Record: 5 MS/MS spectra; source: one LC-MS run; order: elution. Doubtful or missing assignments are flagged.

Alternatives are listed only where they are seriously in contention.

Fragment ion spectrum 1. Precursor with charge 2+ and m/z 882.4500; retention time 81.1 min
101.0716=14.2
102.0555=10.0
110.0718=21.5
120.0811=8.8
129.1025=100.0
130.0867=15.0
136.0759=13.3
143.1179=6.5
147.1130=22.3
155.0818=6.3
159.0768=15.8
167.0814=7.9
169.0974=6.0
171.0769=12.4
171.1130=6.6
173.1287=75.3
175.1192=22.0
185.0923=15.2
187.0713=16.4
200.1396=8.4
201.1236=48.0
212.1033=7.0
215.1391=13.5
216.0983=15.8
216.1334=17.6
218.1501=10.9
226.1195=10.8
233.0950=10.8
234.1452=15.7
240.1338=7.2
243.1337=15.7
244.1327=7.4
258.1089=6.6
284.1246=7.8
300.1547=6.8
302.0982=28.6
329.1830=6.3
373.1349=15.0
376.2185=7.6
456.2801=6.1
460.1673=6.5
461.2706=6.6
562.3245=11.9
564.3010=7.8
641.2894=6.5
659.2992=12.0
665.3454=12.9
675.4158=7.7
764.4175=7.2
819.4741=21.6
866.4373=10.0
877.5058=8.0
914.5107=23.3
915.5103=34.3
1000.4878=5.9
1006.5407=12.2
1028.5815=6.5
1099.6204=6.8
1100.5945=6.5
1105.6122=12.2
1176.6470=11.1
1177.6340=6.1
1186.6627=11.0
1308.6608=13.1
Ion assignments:
147.1130 → y1+ +K
218.1501 → y2+ +A
376.2185 → y4+ +SA
564.3010 → y6+ +ST
665.3454 → y7+ +T
764.4175 → y8+ +V
877.5058 → y9+ +I
1006.5407 → y10+ +E
1105.6122 → y11+ +V
1176.6470 → y12+ +A
187.0713 → b2+ +DA
302.0982 → b3+ +D
373.1349 → b4+ +A
460.1673 → b5+ +S
659.2992 → b7+ +KA
1000.4878 → b10+ +VEI
129.1025 → y1-H2O+
130.0867 → y1-NH3+
200.1396 → y2-H2O+
201.1236 → y2-NH3+
641.2894 → b7-H2O+
159.0768 → a2+
258.1089 → int(ADA)
300.1547 → int(AVE)
102.0555 → imm(E)
Best match: DADASKAVEIVTSTSAAK
ID confidence: highly likely
PTMs: none
Molecular formula: C73H126N20O30

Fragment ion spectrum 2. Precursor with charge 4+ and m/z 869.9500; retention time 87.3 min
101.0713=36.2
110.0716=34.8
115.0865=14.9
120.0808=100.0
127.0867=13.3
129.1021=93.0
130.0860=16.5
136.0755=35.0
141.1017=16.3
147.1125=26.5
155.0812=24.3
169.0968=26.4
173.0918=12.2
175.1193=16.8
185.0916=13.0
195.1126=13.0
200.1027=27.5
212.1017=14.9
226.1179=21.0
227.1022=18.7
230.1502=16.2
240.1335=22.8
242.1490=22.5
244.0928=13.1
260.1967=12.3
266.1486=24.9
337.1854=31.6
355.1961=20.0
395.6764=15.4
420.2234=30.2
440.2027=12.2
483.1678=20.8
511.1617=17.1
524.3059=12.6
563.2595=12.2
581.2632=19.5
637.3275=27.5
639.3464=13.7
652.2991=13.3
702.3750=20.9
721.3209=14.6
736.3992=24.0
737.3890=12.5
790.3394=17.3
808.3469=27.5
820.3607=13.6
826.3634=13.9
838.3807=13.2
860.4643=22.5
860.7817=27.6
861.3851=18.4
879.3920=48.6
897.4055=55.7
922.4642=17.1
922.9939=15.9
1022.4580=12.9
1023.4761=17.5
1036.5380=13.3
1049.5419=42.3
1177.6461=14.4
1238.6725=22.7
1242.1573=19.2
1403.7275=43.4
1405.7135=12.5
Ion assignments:
147.1125 → y1+ +K
260.1967 → y2+ +L
524.3059 → y4+ +TY
1049.5419 → y8+
1177.6461 → y9+ +K
1403.7275 → y11+ +PE
702.3750 → y11++
860.4643 → y23+++
155.0812 → b2+ +GP
212.1017 → b3+ +G
581.2632 → b8+
652.2991 → b9+ +A
826.3634 → b11+ +SS
897.4055 → b12+ +A
129.1021 → y1-H2O+
130.0860 → y1-NH3+
563.2595 → b8-H2O+
721.3209 → b10-H2O+
808.3469 → b11-H2O+
879.3920 → b12-H2O+
127.0867 → a2+
240.1335 → int(PAA)
266.1486 → int(APP)
337.1854 → int(APPA)
355.1961 → int(PEK)
101.0713 → imm(Q)
110.0716 → imm(H)
136.0755 → imm(Y)
Best match: GPGPGGSAASSAPPAATAQVLQAQPEKPQHYTYLK via the M+1 peak
ID confidence: more likely than not
Could also be: GPGPGGSAASSAPPAATAQVLQ[Deamidated]AQPEKPQHYTYLK (less likely); GPGPGGSAASSAPPAATAQVLQAQ[Deamidated]PEKPQHYTYLK (less likely)

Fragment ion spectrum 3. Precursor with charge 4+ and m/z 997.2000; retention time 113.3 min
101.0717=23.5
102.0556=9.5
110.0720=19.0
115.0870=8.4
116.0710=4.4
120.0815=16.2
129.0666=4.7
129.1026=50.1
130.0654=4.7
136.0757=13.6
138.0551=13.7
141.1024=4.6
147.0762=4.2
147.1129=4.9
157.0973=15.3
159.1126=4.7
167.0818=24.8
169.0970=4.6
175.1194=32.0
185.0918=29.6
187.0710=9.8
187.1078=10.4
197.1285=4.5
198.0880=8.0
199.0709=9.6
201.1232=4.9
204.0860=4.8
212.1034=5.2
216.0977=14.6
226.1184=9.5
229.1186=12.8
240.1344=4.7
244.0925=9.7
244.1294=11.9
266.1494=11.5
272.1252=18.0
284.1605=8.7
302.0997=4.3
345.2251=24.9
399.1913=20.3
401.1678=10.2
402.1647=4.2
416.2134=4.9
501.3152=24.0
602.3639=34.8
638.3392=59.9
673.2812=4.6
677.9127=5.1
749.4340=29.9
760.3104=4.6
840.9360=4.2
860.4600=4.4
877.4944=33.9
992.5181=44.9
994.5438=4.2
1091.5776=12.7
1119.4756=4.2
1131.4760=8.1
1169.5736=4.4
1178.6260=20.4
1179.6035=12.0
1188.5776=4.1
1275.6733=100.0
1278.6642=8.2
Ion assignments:
175.1194 → y1+ +R
345.2251 → y3+ +GI
501.3152 → y5+ +GV
602.3639 → y6+ +T
749.4340 → y7+ +F
877.4944 → y8+ +Q
992.5181 → y9+ +D
1091.5776 → y10+ +V
1178.6260 → y11+ +S
1275.6733 → y12+ +P
638.3392 → y12++
272.1252 → b3+ +GDV
401.1678 → b4+ +E
673.2812 → b7+ +GSQ
760.3104 → b8+ +S
860.4600 → y8-NH3+
244.1294 → a3+
129.1026 → int(GV-CO)
157.0973 → int(GV)
159.1126 → int(SV-CO)
167.0818 → int(PS-H2O)
169.0970 → int(SV-H2O)
185.0918 → int(PS)
187.0710 → int(EG)
187.1078 → int(SV)
197.1285 → int(VP)
198.0880 → int(SQ-H2O)
201.1232 → int(VE-CO)
216.0977 → int(SQ)
229.1186 → int(VE)
244.0925 → int(QD)
266.1494 → int(SVP-H2O)
284.1605 → int(SVP)
302.0997 → int(DEG)
399.1913 → int(PSVD)
402.1647 → int(EGSQ)
101.0717 → imm(Q)
102.0556 → imm(E)
120.0815 → imm(F)
Best match: GDVEGSQSQDEGEGSGESERGSGSQSSVPSVDQFTGVGIR via the M+1 peak
ID confidence: highly likely
PTMs: none
Molecular formula: C158H250N50O71

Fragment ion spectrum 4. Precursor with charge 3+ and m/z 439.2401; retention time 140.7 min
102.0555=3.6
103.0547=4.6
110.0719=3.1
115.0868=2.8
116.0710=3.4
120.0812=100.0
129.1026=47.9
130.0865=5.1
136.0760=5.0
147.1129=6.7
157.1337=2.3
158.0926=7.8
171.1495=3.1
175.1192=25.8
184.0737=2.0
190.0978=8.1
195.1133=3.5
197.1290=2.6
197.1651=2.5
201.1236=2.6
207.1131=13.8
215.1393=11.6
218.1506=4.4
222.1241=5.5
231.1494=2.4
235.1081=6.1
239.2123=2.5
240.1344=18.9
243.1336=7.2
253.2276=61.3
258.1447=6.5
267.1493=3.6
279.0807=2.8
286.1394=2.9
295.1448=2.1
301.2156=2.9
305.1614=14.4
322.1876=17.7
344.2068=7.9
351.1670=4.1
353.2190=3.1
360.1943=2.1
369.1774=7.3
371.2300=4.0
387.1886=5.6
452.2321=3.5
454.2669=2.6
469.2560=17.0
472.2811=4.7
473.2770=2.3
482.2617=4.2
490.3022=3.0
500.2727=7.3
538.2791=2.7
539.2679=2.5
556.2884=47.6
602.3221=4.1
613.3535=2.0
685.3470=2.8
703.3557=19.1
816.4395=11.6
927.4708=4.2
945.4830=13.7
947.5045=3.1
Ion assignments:
175.1192 → y1+ +R
322.1876 → y2+ +F
469.2560 → y3+ +F
556.2884 → y4+ +S
703.3557 → y5+ +F
816.4395 → y6+ +L
945.4830 → y7+ +E
243.1336 → b2+ +IE
371.2300 → b3+ +K
500.2727 → b4+ +E
613.3535 → b5+ +L
158.0926 → y1-NH3+
305.1614 → y2-NH3+
452.2321 → y3-NH3+
538.2791 → y4-H2O+
685.3470 → y5-H2O+
927.4708 → y7-H2O+
353.2190 → b3-H2O+
482.2617 → b4-H2O+
215.1393 → a2+
207.1131 → int(FS-CO)
235.1081 → int(FS)
240.1344 → int(EK-H2O)
258.1447 → int(EK)
267.1493 → int(FF-CO)
295.1448 → int(FF)
369.1774 → int(EKE-H2O)
387.1886 → int(EKE)
102.0555 → imm(E)
120.0812 → imm(F)
Best match: IEKELFSFFR
ID confidence: almost certain
PTMs: none
Molecular formula: C64H94N14O16

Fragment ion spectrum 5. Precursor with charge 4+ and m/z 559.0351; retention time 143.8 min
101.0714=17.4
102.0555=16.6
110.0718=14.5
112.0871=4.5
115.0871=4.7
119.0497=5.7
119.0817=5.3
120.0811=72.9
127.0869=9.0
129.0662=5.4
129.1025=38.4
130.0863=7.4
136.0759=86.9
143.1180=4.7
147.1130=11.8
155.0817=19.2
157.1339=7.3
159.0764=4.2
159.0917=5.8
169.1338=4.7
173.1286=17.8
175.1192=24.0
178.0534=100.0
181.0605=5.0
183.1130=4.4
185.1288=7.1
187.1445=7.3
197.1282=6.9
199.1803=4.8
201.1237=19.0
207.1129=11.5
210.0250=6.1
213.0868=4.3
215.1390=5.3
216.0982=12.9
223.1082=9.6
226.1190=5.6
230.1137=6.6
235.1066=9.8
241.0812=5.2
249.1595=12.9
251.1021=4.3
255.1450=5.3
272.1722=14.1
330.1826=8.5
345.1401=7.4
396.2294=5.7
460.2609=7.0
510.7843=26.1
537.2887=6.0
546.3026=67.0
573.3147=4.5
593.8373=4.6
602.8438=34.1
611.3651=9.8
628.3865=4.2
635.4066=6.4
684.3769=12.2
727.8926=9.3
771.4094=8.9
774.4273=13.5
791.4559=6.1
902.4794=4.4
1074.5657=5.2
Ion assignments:
175.1192 → y1+ +R
272.1722 → y2+ +P
628.3865 → y5+ +SLR
791.4559 → y6+ +Y
396.2294 → y6++
460.2609 → y7++ +Q
510.7843 → y8++ +T
546.3026 → y9++ +A
602.8438 → y10++ +I
684.3769 → y11++ +Y
727.8926 → y12++ +S
771.4094 → y13++ +S
235.1066 → b2+ +FS
255.1450 → y2-NH3+
611.3651 → y5-NH3+
774.4273 → y6-NH3+
902.4794 → y7-NH3+
1074.5657 → y9-NH3+
593.8373 → y10-H2O++
330.1826 → b3-H2O+
207.1129 → a2+
157.1339 → int(IA-CO)
173.1286 → int(SL-CO)
183.1130 → int(SL-H2O)
185.1288 → int(IA)
201.1237 → int(SL)
216.0982 → int(SQ)
223.1082 → int(SY-CO)
230.1137 → int(TQ)
251.1021 → int(SY)
345.1401 → int(SQE)
101.0714 → imm(Q)
102.0555 → imm(E)
112.0871 → imm(R-NH3)
120.0811 → imm(F)
136.0759 → imm(Y)
Best match: FSLSQESSYIATQYSLRPR
ID confidence: almost certain
PTMs: none
Molecular formula: C99H153N27O32

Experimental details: Material from Homo sapiens was analysed. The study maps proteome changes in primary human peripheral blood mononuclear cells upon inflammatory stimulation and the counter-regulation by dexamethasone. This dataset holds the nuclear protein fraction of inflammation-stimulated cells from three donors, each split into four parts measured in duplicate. Sample details: material: peripheral blood mononuclear cells; treatment: inflammatory stimulation; extract: nuclear proteins; method: Q Exactive LC-MS/MS. The protease used was trypsin. Note that fragmentation was by HCD.